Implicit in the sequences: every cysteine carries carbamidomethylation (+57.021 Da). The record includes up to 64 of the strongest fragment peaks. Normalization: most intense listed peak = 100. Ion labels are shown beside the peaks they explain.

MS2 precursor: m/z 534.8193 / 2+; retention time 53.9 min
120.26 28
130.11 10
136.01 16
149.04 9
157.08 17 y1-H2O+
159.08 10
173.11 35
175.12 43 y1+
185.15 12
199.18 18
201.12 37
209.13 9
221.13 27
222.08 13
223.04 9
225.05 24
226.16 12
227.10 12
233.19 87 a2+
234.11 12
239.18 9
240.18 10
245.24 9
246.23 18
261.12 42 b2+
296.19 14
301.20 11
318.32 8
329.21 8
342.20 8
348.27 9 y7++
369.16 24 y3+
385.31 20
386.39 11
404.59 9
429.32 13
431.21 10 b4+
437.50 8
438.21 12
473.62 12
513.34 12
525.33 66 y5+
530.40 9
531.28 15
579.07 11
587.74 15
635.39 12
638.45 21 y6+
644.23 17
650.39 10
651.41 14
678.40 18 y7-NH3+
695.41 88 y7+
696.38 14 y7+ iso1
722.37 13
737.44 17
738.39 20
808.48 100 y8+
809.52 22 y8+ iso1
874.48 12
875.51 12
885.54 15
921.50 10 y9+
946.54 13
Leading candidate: FLLGIGVGHR
ID confidence: 99%
Calculated monoisotopic mass: 1067.6240 Da
Bonds covered: 7 of 9
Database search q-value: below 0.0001
Residues whose order the peaks leave open: G6-V7, G8-H9

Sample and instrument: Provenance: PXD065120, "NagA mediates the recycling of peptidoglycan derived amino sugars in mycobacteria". The sample is from Mycolicibacterium smegmatis. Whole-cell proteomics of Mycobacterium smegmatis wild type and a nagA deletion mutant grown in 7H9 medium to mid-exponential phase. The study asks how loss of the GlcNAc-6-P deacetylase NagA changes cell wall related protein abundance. Proteins were digested with trypsin. MS instrument: Orbitrap Fusion. Fragment m/z values are accurate only to about 0.5.